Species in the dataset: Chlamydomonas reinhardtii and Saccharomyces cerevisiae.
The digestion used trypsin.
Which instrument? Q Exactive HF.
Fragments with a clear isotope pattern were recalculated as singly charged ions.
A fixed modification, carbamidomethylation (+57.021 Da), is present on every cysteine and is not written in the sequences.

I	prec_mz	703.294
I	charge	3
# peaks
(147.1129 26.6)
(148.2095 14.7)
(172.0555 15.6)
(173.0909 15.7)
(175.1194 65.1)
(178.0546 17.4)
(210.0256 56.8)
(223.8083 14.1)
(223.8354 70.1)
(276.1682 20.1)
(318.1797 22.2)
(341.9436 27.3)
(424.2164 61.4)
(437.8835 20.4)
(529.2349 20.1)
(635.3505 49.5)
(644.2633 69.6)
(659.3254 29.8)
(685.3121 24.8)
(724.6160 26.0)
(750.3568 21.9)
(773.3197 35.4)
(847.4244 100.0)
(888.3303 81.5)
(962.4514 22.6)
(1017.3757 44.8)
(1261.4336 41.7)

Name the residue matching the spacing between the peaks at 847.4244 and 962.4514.
The spacing of 115.0270 matches aspartate (D), whose residue mass is 115.0269.

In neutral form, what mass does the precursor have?
That works out to 2106.860 Da: (m/z − 1.00728) × 3.

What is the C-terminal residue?
K = lysine.

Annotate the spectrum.
y1 = 147.1129 | y6 = 635.3505 | y6²⁺ = 318.1797 | y8 = 847.4244 | y8²⁺ = 424.2164 | y9 = 962.4514 | b5 = 529.2349 | b6 = 644.2633 | b8 = 888.3303 | b9 = 1017.3757 | b11 = 1261.4336

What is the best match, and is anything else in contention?
ARDDADEDEEDPDTRSSGK
Conf.: 99%

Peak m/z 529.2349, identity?
mz=529.2349; ion=b5; description=the first 5 residues (ARDDA), charge 1+

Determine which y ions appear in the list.
y1, y6, y8 and y9.